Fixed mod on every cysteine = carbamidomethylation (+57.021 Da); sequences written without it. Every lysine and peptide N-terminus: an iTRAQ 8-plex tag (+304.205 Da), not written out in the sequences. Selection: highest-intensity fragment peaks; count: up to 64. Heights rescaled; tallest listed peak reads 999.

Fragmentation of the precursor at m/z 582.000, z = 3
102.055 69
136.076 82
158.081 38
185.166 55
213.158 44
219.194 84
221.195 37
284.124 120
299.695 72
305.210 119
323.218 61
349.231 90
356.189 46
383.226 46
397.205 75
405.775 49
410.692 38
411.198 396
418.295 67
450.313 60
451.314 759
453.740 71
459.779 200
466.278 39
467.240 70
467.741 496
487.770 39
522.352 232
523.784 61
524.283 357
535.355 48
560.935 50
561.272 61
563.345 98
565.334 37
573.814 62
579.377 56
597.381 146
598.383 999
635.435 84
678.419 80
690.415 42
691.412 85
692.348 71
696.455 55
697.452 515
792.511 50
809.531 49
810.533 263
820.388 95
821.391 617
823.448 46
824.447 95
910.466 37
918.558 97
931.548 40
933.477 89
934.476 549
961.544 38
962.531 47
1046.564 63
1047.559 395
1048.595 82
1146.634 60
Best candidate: DGSQEILVFK
Match probability: 90%
Not ruled out: none
Mods: only the fixed ones | Share of listed intensity explained: 51% | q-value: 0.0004 | Measured neutral mass: 1742.978 Da
Labelled peaks: 451.31: y1, 598.38: y2, 299.70: y2^2, 697.45: y3, 349.23: y3^2, 810.53: y4, 405.78: y4^2, 692.35: b4, 821.39: b5, 934.48: b6, 1047.56: b7, 1146.63: b8, 185.17: int LV-28, 213.16: int LV, 102.06: immonium E, 305.21: intact tag

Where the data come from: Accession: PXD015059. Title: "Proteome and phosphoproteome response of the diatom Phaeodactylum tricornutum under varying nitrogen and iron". The sample was prepared from Phaeodactylum tricornutum. Recorded for this sample: material: cells. Digestion of the proteins employed trypsin. Data acquired on LTQ Orbitrap Velos.